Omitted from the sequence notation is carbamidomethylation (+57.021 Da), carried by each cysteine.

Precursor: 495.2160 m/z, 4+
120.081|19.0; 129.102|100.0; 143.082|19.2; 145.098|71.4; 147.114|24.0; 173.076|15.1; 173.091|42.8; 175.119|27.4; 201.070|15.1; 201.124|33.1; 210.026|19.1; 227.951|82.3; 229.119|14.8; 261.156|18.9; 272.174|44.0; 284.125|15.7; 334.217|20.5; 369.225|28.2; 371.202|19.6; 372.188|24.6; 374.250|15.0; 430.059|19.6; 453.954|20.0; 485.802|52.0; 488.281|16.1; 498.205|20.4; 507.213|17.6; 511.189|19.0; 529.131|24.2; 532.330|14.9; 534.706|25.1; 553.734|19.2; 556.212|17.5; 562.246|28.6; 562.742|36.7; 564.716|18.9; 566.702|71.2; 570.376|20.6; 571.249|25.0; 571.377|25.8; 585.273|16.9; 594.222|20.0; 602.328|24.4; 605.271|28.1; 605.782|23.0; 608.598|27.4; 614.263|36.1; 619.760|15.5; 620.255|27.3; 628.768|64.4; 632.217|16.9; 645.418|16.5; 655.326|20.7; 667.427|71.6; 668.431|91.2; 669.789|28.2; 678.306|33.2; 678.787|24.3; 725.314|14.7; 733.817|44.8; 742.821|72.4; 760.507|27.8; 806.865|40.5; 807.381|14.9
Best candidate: MSM[Oxidation]KEVDEQMLNVQNK plus a calcium ion in place of two protons (+37.947 Da), site not determined
Probability: 70%
Close rivals: M[Oxidation]SMKEVDEQMLNVQNK with a calcium ion in place of two protons (+37.947 Da) (unlocalised) [15%]; another sequence or form [15%]
The peaks do not settle the modification site.
Neutral mass: 1976.835 Da
Marked peaks, assuming the first: 129.102 (y1-H2O+) | 147.114 (y1+) | 201.070 (b2-H2O+) | 261.156 (y2+) | 371.202 (y3-H2O+) | 372.188 (y3-NH3+) | 488.281 (y4+) | 562.246 (y9-H2O++) | 562.742 (y9-NH3++) | 566.702 (b9++) | 571.249 (y9++) | 602.328 (y5+) | 619.760 (y10-H2O++) | 620.255 (y10-NH3++) | 628.768 (y10++) | 632.217 (b10++) | 669.789 (y11-NH3++) | 678.306 (y11++) | 733.817 (y12-H2O++) | 742.821 (y12++) | 806.865 (y13++)

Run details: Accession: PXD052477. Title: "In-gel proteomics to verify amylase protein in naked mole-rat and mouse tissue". Species in the dataset: Mus musculus and Heterocephalus glaber. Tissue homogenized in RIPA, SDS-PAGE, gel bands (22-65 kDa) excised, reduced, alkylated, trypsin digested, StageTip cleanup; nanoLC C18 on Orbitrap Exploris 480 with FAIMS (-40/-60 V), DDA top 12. Protease used: trypsin. MS instrument: Orbitrap Exploris 480 | fragmentation: HCD.